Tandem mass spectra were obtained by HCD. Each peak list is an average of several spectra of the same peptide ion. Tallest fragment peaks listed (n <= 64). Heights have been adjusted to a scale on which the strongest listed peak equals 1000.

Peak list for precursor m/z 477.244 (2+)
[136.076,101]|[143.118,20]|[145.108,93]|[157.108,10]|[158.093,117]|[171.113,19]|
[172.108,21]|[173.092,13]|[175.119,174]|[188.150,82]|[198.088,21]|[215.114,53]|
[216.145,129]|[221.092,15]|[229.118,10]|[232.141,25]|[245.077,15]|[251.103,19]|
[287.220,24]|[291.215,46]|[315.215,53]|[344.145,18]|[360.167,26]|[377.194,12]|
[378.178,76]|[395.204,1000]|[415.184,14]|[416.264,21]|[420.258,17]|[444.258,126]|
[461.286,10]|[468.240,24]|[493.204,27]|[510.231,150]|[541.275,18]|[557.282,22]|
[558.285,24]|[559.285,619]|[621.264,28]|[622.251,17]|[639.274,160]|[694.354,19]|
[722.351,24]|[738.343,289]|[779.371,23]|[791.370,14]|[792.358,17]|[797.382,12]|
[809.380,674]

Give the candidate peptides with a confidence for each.
(itraq4)-AVEDYGR
ID confidence: 0.99

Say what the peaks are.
[(175.119, "y1"), (232.141, "y2"), (395.204, "y3"), (510.231, "y4"), (639.274, "y5"), (738.343, "y6"), (216.145, "b1"), (315.215, "b2"), (444.258, "b3"), (559.285, "b4"), (722.351, "b5"), (779.371, "b6"), (157.108, "y1-H2O"), (158.093, "y1-NH3"), (215.114, "y2-NH3"), (377.194, "y3-H2O"), (378.178, "y3-NH3"), (493.204, "y4-NH3"), (621.264, "y5-H2O"), (622.251, "y5-NH3"), (541.275, "b4-H2O"), (188.150, "a1"), (287.220, "a2"), (416.264, "a3"), (694.354, "a5"), (468.240, "precursor-H2O++"), (221.092, "int. YG"), (229.118, "int. VE"), (245.077, "int. ED"), (344.145, "int. VED"), (136.076, "Imm-Y"), (145.108, "whole tag")]

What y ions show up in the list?
y1, y2, y3, y4, y5 and y6.